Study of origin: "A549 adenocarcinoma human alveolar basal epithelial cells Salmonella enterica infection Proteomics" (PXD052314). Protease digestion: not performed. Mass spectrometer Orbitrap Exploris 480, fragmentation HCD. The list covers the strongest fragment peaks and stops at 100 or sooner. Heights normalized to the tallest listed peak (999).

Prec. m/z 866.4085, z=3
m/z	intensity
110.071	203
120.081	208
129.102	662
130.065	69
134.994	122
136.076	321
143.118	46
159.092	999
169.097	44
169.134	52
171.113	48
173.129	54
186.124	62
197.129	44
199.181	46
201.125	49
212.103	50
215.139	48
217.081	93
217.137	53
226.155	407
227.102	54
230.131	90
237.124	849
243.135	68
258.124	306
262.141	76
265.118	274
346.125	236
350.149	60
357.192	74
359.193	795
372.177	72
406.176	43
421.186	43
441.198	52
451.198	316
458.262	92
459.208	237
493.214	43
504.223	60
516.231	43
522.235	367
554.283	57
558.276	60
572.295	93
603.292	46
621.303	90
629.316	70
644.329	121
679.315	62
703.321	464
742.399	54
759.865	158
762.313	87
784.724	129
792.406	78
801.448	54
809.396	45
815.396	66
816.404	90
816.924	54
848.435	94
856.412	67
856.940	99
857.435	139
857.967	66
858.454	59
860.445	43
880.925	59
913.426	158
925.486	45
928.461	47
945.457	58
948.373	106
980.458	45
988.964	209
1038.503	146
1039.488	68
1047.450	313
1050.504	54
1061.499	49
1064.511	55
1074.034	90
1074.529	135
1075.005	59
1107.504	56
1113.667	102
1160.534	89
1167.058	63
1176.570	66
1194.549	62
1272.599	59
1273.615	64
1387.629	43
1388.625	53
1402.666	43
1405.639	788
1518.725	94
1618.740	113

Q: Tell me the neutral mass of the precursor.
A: Subtract 1.00728 from the m/z and multiply the result by 3: 2596.204 Da.

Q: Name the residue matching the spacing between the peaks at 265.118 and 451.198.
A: Subtraction gives 186.080, which matches the residue mass of tryptophan (W) (186.079).

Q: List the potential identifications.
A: TYWAVSEELLPNSGHGPDGEVPKD (0.99)

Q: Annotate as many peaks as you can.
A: 110.071 = imm H, 136.076 = imm Y, 143.118 = int. AV-28, 159.092 = imm W, 169.134 = int. VP-28, 171.113 = int. AV, 197.129 = int. VP, 212.103 = int. PN, 215.139 = int. EL-28, 217.081 = int. SE, 226.155 = int. PK, 230.131 = int. WA-28, 237.124 = a(2), 243.135 = int. EL, 258.124 = int. WA, 262.141 = y(2), 265.118 = b(2), 346.125 = int. SEE, 350.149 = int. YW, 357.192 = int. WAV, 359.193 = y(3), 372.177 = int. EEL, 421.186 = int. YWA, 451.198 = b(3), 458.262 = y(4), 459.208 = int. SEEL, 493.214 = int. PNSGH, 504.223 = b(4)-18, 522.235 = b(4), 603.292 = b(5)-18, 621.303 = b(5), 644.329 = y(6), 703.321 = y(14)^2+, 759.865 = y(15)^2+, 816.404 = y(16)^2+, 856.412 = y(8), 880.925 = y(17)^2+, 913.426 = y(9), 945.457 = y(18)^2+, 980.458 = y(19)-17^2+, 988.964 = y(19)^2+, 1038.503 = y(20)^2+, 1061.499 = b(9)-18, 1074.034 = y(21)^2+, 1074.529 = y(21)^2+ isotope, 1107.504 = y(11), 1167.058 = y(22)^2+, 1194.549 = y(12), 1387.629 = y(14)-18, 1388.625 = y(14)-17, 1405.639 = y(14), 1518.725 = y(15)